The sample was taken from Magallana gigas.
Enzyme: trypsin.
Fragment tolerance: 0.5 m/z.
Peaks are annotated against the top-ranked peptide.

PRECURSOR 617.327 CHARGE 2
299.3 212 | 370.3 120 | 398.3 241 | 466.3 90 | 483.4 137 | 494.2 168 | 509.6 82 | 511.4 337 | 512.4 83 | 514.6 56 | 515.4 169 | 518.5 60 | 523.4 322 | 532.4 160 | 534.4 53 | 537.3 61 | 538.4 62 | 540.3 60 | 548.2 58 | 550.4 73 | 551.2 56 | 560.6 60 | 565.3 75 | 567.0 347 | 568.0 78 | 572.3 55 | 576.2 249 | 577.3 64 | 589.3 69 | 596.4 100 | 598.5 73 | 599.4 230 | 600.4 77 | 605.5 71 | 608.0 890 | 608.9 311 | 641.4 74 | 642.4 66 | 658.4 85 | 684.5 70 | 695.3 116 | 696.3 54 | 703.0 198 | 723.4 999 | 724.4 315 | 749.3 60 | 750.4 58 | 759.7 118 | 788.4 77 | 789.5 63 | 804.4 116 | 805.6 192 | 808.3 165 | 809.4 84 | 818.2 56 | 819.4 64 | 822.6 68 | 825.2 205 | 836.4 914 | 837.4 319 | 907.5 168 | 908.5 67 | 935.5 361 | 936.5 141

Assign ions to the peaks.
576.2  y5
723.4  y6 +F
836.4  y7 +I
935.5  y8 +V
532.4  y9^2 +Q
299.3  b3 +LGQ
398.3  b4 +V
511.4  b5 +I
658.4  b6 +F
819.4  y7-NH3
641.4  b6-NH3
370.3  a4
483.4  a5
608.0  parent-H2O^2
512.4  b5 iso1
577.3  y5 iso1
724.4  y6 iso1
837.4  y7 iso1
936.5  y8 iso1

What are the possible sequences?
LGQVIFNDAEK
ID confidence: 0.99

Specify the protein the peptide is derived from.
Dephospho-CoA kinase domain-containing protein (CGI_10022612, K1RUC6), residues 70 to 80.

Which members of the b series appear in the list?
b3, b4, b5 and b6.